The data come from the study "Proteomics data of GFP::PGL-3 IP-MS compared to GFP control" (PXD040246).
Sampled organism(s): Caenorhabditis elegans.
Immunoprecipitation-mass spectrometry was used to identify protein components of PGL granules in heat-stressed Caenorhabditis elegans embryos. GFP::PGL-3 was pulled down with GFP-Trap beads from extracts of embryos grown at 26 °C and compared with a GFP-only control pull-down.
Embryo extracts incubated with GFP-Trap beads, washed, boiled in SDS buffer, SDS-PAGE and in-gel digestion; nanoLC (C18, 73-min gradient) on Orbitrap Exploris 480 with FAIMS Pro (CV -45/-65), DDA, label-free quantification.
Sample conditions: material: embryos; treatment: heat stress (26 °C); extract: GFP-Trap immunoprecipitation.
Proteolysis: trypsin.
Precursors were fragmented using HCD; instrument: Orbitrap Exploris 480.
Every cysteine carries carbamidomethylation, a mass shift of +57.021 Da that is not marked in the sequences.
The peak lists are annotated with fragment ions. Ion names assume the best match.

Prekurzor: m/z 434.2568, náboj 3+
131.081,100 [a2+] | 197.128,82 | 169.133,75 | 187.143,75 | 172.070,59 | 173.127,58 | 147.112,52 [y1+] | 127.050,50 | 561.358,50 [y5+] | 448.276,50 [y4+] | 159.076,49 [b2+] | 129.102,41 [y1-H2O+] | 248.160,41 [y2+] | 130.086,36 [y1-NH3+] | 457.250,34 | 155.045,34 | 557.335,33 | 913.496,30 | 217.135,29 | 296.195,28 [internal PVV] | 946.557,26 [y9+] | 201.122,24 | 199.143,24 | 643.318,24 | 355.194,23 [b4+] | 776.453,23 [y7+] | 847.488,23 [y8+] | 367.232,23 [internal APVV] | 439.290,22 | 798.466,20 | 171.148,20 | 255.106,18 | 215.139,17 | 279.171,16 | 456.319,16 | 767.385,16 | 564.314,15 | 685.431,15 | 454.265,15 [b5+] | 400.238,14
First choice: SAPVVASQLSLTK (confidence 90%)
Modified residues: none; Mass error: +6.7 ppm; Intensity explained: 41%; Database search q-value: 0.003; Organism: Caenorhabditis elegans